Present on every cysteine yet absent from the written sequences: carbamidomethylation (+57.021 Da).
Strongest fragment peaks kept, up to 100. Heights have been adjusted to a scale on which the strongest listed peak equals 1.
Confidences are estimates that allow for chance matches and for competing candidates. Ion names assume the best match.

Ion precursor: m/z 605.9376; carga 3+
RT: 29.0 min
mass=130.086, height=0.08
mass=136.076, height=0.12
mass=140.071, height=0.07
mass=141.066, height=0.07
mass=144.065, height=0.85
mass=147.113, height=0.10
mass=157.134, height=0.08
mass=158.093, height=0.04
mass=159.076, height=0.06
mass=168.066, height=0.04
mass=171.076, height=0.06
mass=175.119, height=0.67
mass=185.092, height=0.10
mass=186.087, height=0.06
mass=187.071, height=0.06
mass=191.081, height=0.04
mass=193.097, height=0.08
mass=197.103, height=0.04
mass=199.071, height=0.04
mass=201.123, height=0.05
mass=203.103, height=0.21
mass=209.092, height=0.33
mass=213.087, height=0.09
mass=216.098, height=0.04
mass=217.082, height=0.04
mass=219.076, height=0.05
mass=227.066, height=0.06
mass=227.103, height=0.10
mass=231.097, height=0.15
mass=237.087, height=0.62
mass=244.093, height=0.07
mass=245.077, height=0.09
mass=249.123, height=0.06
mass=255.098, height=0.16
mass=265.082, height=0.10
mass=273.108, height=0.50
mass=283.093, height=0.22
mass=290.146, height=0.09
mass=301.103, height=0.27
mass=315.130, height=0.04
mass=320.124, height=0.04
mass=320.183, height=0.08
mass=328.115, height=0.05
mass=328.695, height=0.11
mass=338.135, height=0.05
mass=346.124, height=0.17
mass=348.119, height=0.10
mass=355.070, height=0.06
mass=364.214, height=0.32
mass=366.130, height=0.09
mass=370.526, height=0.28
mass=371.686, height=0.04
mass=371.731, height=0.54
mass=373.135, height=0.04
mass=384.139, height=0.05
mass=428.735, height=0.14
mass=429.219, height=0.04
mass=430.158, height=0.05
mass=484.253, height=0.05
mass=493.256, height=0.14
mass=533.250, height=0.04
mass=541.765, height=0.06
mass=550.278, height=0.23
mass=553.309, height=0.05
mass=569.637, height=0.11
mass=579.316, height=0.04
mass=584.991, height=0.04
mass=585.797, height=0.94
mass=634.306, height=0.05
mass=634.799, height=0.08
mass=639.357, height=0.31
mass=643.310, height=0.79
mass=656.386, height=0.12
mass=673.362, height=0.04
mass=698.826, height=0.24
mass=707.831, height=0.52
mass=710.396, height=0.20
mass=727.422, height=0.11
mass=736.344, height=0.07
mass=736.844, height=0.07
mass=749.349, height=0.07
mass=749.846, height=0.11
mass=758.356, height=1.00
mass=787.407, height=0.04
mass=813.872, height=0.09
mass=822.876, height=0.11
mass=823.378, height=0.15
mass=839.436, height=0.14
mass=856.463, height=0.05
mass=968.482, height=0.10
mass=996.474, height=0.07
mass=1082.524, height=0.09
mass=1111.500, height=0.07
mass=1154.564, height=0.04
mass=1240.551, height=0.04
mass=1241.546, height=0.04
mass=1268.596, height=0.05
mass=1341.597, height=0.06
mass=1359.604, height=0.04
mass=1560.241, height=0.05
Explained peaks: 144.065 a1; 158.093 y1-NH3; 159.076 internal DA-CO; 175.119 y1; 186.087 internal AN; 187.071 internal DA; 203.103 internal ET-CO; 213.087 internal ET-H2O; 216.098 internal NE-CO; 217.082 internal ED-CO; 227.066 internal ED-H2O; 231.097 internal ET; 244.093 internal NE; 245.077 internal ED; 273.108 a2; 283.093 b2-H2O; 290.146 y2; 301.103 b2; 315.130 internal ANE; 320.183 y5-NH3^2; 328.115 internal TED-H2O; 328.695 y5^2; 346.124 internal TED; 364.214 y6^2; 373.135 internal NEE; 384.139 b3-H2O; 428.735 y7^2; 429.219 y3-NH3; 430.158 internal EDAN; 484.253 y8-H2O^2; 493.256 y8^2; 541.765 y9-NH3^2; 550.278 y9^2; 585.797 y10^2; 634.306 y11-H2O^2; 634.799 y11-NH3^2; 639.357 y5-NH3; 643.310 y11^2; 656.386 y5; 698.826 y12-H2O^2; 707.831 y12^2; 710.396 y6-NH3; 727.422 y6; 749.349 y13-H2O^2; 749.846 y13-NH3^2; 758.356 y13^2; 813.872 y14-H2O^2; 822.876 y14^2; 823.378 y14^2 isotope; 839.436 y7-NH3; 856.463 y7; 968.482 y8-NH3; 1082.524 y9-NH3; 1268.596 y11-NH3
ID: (ac)-EETEDANEEAPLRDR (prob. 99%)
Modifications: acetylation on the N-terminus
Theoretical neutral mass: 1814.7919 Da
Precursor mass error: -0.5 ppm
Share of listed intensity explained: 70%
Bonds covered: 12 of 14
Precursor neutral mass: 1814.791 Da
Order taken from the database: P11-R13

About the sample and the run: The sample material stems from Homo sapiens. Recorded for this sample: clinical group: histologically normal; time: fetal; material: heart; extract: SDS-PAGE gel protein fractionation; method: gel fractionation, LTQ Orbitrap Velos; fraction: 15. Spectra were acquired by HCD fragmentation.